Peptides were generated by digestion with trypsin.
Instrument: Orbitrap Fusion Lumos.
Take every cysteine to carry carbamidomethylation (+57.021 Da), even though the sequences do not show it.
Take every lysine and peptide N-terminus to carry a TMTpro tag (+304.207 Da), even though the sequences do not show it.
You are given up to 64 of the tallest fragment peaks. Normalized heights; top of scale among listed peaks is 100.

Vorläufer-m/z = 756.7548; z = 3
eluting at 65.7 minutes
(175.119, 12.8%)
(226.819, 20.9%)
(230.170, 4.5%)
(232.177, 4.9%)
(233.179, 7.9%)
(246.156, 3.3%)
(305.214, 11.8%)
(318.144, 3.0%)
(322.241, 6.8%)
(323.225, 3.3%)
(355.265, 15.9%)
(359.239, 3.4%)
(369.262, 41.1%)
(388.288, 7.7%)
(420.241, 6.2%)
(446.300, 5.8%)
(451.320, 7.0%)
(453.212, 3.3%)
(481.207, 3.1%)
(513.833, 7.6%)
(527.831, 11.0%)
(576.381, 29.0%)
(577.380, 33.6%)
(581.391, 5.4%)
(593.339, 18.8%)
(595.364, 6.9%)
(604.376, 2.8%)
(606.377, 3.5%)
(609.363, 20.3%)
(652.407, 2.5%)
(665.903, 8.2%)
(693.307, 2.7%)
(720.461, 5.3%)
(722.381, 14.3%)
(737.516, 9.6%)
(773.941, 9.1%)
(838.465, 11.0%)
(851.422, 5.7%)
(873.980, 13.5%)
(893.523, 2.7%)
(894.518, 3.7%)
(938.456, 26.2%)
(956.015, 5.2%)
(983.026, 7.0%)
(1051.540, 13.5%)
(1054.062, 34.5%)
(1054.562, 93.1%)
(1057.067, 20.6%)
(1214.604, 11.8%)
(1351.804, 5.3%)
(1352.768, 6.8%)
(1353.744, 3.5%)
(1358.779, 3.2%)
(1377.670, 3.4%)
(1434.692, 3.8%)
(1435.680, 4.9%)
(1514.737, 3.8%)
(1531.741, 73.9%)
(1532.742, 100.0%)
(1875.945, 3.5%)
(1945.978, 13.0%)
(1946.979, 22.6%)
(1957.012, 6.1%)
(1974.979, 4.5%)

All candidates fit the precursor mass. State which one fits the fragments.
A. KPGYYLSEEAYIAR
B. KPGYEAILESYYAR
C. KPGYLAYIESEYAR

The answer is KPGYYLSEEAYIAR, option A. b and y ions that find a matching peak: 21 for A, 10 for B and 10 for C.

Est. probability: 0.99
Matched peaks: 175.119 is y(1), 246.156 is y(2), 305.214 is whole tag, 318.144 is int(PGY), 359.239 is y(3), 369.262 is b(1)²⁺, 446.300 is b(3)²⁺, 481.207 is int(PGYY), 527.831 is b(4)²⁺, 593.339 is y(5), 609.363 is b(5)²⁺, 665.903 is b(6)²⁺, 722.381 is y(6), 737.516 is b(1), 773.941 is b(8)²⁺, 838.465 is b(9)²⁺, 851.422 is y(7), 873.980 is b(10)²⁺, 938.456 is y(8), 1051.540 is y(9), 1214.604 is y(10), 1377.670 is y(11), 1434.692 is y(12), 1531.741 is y(13), 1532.742 is y(13)+i